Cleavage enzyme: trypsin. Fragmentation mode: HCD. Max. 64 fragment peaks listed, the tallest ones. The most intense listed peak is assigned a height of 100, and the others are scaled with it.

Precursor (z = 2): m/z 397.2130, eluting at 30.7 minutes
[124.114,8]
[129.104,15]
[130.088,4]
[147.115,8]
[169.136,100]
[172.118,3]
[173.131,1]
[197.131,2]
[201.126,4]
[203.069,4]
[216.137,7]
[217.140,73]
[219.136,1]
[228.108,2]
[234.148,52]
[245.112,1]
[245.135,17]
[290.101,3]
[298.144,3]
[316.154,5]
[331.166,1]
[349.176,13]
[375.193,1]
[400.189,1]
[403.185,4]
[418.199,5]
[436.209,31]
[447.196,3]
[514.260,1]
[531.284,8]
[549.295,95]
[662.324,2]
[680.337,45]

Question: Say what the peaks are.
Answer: 549.30 -> y5, 217.14 -> a2, 234.15 -> y2, 680.34 -> y6, 436.21 -> y4, 245.14 -> b2, 129.10 -> y1-H2O, 349.18 -> y3, 531.28 -> y5-H2O, 147.12 -> y1, 216.14 -> y2-H2O, 418.20 -> y4-H2O, 316.15 -> int LSD, 403.19 -> int LSDS, 130.09 -> y1-NH3, 203.07 -> int SD, 201.13 -> int LS, 298.14 -> int LSD-H2O, 447.20 -> int MLSD, 290.10 -> int SDS, 662.32 -> y6-H2O, 331.17 -> y3-H2O, 173.13 -> int LS-CO

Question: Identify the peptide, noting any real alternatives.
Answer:
1. LMLSDSK - 99%

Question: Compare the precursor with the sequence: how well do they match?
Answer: That is an error of +7.9 ppm, since the calculated m/z is 397.2098.

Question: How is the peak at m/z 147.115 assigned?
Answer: The ion observed at m/z 147.115 is y1. It represents the last residue (K), charge 1+.

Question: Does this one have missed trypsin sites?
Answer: Count: 0.